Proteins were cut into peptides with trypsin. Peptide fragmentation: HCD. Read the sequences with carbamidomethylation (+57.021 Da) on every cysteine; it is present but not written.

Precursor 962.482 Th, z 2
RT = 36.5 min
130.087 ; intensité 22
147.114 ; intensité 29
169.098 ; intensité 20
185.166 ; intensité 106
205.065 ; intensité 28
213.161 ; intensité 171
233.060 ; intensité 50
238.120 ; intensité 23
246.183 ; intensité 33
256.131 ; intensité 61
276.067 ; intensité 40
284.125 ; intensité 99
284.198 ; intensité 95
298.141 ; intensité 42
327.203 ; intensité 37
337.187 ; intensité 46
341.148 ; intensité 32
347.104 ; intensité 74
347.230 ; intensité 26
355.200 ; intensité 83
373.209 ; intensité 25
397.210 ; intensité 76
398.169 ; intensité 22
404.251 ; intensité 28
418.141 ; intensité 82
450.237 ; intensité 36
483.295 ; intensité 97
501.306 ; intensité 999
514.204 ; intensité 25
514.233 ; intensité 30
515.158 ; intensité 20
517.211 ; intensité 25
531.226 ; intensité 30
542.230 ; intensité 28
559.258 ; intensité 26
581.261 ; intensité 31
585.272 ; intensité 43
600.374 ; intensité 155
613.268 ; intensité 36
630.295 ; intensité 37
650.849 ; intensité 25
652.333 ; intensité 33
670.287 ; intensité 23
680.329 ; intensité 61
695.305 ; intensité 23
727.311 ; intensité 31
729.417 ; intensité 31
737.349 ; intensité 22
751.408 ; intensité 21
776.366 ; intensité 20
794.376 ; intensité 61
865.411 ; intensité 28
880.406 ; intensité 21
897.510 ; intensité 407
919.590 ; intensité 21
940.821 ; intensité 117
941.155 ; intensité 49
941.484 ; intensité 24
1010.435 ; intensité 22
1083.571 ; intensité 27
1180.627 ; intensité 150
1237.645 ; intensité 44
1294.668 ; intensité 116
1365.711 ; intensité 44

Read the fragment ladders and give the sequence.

The precursor has m/z 962.482 and charge 2+, which gives a neutral mass of 1922.949 Da.

y ions in order from the C-terminus, measured from water plus a proton (19.018):
y1 147.114: +128.096 = K
y2 246.183: +99.069 = V
y3 347.230: +101.047 = T
y4 404.251: +57.021 = G
y5 501.306: +97.055 = P
y6 600.374: +99.068 = V
y7 729.417: +129.043 = E
y9 897.510: +168.093 = a gap, perhaps A + P
y(n) 1083.571: +186.061 = a gap, perhaps W, or A + D, or E + G
y(n) 1180.627: +97.056 = P
y(n) 1237.645: +57.018 = G
y(n) 1294.668: +57.023 = G
y(n) 1365.711: +71.043 = A
From the end of the y ladder to the whole peptide (MH+): 558.25 = an unassigned stretch

b ladder, read from the N-terminal end, beginning with a proton (1.007):
b2 213.161: +212.154 = a gap, perhaps L/I + V
b3 284.198: +71.037 = A
b5 559.258: +275.060 = a gap, perhaps C(+57.02) + D
b6 630.295: +71.037 = A

Together the steps give [212.154]A[275.060]AGGP[186.061][168.093]EVPGTVK, with each open stretch written as its mass.

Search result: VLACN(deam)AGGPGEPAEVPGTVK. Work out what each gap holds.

212.154 = VL (calculated 212.152)
275.060 = C(cam)N(deam) (calculated 275.058)
186.061 = GE (calculated 186.064)
168.093 = PA (calculated 168.090)
The peptide's calculated mass is 1922.941 Da.

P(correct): 0.99
What each peak is: [(130.087, "y1-NH3"), (147.114, "y1"), (169.098, "internal PA"), (185.166, "a2"), (213.161, "b2"), (238.120, "internal PGT-H2O"), (246.183, "y2"), (256.131, "internal PGT"), (276.067, "internal CN(deam)"), (284.125, "internal PGE"), (284.198, "b3"), (298.141, "internal EPA"), (341.148, "internal GPGE"), (347.104, "internal ACN(deam)"), (347.230, "y3"), (355.200, "internal VPGT"), (397.210, "internal PAEV"), (404.251, "y4"), (418.141, "internal ACN(deam)A"), (483.295, "y5-H2O"), (501.306, "y5"), (542.230, "b5-NH3"), (559.258, "b5"), (581.261, "internal PGEPAE"), (600.374, "y6"), (613.268, "b6-NH3"), (630.295, "b6"), (670.287, "b7-NH3"), (727.311, "b8-NH3"), (729.417, "y7"), (880.406, "b10-H2O"), (897.510, "y9"), (1010.435, "b11-NH3"), (1083.571, "y11"), (1180.627, "y12"), (1237.645, "y13"), (1294.668, "y14"), (1365.711, "y15")]